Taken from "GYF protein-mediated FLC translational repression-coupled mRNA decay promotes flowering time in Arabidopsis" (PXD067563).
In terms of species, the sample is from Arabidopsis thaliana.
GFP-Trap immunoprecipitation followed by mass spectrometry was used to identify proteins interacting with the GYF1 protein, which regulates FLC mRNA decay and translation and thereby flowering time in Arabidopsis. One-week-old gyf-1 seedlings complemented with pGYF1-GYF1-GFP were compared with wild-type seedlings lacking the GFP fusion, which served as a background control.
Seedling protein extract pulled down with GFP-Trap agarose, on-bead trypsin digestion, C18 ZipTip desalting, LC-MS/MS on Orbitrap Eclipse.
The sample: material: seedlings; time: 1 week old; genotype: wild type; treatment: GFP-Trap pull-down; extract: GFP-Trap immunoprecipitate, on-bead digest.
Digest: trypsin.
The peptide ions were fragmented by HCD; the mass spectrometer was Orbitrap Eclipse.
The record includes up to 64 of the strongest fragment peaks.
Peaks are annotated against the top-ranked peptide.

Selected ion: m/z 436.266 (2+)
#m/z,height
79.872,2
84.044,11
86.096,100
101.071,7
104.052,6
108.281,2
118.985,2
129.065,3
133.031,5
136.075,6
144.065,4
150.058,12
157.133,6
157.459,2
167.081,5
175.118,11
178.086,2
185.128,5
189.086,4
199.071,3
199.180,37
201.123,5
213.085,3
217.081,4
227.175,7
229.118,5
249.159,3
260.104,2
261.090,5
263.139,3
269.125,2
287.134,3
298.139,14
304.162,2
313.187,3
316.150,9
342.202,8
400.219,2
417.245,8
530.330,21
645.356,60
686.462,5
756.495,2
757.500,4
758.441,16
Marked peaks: imm(E-H2O) = 84.044 | imm(L/I) = 86.096 | y1 = 175.118 | a2 = 199.180 | int LD-CO = 201.123 | b2 = 227.175 | int LD = 229.118 | y2-NH3 = 287.134 | y2 = 304.162 | b3 = 342.202 | y3-NH3 = 400.219 | y3 = 417.245 | y4 = 530.330 | y5 = 645.356 | y6 = 758.441
Peptide candidates:
1) LLDLLER	0.95
PTMs: none; Chemical formula: C39H70N10O12; Monoisotopic mass: 870.5175 Da; Cleavages seen: 6 of 6; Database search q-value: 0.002; Measured neutral mass: 870.517 Da